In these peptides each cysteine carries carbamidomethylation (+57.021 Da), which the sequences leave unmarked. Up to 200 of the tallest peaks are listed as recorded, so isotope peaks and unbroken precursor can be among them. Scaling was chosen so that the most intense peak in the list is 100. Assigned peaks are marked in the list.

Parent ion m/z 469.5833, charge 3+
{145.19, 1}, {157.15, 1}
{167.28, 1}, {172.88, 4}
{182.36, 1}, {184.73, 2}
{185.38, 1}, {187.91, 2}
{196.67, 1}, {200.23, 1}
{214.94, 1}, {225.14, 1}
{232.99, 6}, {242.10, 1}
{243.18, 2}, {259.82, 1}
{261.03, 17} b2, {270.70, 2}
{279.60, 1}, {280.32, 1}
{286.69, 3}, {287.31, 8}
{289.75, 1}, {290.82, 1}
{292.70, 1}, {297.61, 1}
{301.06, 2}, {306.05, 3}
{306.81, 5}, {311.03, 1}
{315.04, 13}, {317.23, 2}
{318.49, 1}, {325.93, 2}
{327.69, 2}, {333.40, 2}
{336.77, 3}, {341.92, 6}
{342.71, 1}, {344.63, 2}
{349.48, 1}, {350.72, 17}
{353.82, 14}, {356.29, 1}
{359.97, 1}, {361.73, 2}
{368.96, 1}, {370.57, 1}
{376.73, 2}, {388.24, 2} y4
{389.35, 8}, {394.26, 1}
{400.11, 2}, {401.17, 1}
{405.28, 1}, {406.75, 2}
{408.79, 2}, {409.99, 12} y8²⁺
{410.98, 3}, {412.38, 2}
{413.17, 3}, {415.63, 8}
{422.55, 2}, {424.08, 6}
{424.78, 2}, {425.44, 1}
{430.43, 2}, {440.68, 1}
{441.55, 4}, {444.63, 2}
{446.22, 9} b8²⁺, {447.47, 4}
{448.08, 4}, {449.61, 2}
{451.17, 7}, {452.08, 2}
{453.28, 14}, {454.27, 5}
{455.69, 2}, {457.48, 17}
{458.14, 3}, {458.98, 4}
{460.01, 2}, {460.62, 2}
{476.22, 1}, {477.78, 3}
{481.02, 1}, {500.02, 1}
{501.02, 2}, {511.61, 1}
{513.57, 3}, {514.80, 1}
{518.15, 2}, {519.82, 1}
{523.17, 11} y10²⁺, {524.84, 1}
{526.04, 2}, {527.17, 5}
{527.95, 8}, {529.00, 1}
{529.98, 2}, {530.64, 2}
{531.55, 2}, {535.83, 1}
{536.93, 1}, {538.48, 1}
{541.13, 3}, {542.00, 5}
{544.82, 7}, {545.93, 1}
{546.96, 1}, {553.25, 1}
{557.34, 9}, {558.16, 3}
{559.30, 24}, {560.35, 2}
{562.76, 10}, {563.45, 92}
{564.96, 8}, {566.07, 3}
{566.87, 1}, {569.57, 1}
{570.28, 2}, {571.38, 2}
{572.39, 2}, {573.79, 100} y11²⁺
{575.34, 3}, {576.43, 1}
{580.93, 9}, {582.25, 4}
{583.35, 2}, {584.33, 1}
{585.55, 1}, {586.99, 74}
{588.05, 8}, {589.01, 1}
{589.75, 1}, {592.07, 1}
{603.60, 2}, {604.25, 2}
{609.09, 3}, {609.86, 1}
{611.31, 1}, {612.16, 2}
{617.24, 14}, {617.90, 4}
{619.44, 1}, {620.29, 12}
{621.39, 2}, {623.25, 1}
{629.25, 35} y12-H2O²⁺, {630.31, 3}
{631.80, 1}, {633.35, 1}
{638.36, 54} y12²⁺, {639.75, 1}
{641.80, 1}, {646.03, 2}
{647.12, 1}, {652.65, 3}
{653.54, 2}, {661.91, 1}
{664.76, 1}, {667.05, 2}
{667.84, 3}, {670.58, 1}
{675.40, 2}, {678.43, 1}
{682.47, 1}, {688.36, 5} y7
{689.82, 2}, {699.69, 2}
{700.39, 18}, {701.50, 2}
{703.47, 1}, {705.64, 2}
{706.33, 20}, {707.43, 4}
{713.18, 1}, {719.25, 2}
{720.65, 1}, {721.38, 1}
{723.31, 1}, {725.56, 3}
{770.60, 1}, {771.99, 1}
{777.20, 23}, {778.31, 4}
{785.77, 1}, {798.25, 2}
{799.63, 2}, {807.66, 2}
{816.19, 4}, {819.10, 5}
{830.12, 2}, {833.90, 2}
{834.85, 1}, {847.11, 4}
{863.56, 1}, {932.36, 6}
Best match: METIIMDGKGLAK, probable, 95%
Molecular formula: C60H107N15O19S2
Intensity explained: 24%
Bonds covered: 7 of 12
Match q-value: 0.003
Protein match: Bifunctional protein FolD (folD, A0A2T5IKH1)
Species: Trichococcus patagoniensis
Measured neutral mass: 1405.728 Da

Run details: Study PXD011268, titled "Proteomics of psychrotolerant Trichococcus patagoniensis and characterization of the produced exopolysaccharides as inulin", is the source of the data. Source species: Trichococcus patagoniensis. Conditions of this sample: strain: DSM 18806T; material: cells; treatment: growth at 30 °C; extract: French press lysate, in-gel tryptic digest; fraction: gel slice c. Digestion enzyme: trypsin. Acquired on LTQ Orbitrap with CID. Fragments were measured at unit resolution, so match them within 0.5 m/z.